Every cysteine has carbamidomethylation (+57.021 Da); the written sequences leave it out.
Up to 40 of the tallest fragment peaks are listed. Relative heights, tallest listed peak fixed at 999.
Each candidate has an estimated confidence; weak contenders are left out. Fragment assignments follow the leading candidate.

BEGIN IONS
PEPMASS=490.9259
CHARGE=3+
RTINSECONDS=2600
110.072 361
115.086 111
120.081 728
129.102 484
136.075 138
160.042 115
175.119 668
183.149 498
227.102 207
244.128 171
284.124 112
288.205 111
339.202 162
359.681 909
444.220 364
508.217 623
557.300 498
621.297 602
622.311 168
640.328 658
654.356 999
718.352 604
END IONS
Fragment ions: 175.119 [y1+]; 508.217 [y4+]; 621.297 [y5+]; 718.352 [y6+]; 359.681 [y6++]; 244.128 [b2+]; 640.328 [b6+]; 444.220 [y4-CH4SO+]; 557.300 [y5-CH4SO+]; 654.356 [y6-CH4SO+]; 227.102 [b2-NH3+]; 339.202 [b3-H2O+]; 284.124 [int. GPE]
Likeliest peptide: DKLGPEIPLAM(+15.99)DR [99%]
Mods: oxidation on M11
Calculated monoisotopic mass: 1469.7548 Da
Mass error: +0.7 ppm
Share of listed intensity explained: 71%
Cleavages seen: 6 of 12
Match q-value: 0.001
Protein: Alkaline phosphatase, placental type (ALPP, P05187)
Residues: 83-95
Neutral mass: 1469.756 Da
Order not fixed by the main ion series: D1-K2, L3-E6, A10-D12

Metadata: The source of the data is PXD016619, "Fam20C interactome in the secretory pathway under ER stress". The specimen is from Homo sapiens. Recorded for this sample: strain: HepG2; material: cells; genotype: FLAG-tagged Fam20C overexpression; extract: anti-FLAG immunoprecipitation, in-gel digest. Cleavage enzyme: trypsin. Spectra were acquired by HCD fragmentation; the instrument was Q Exactive.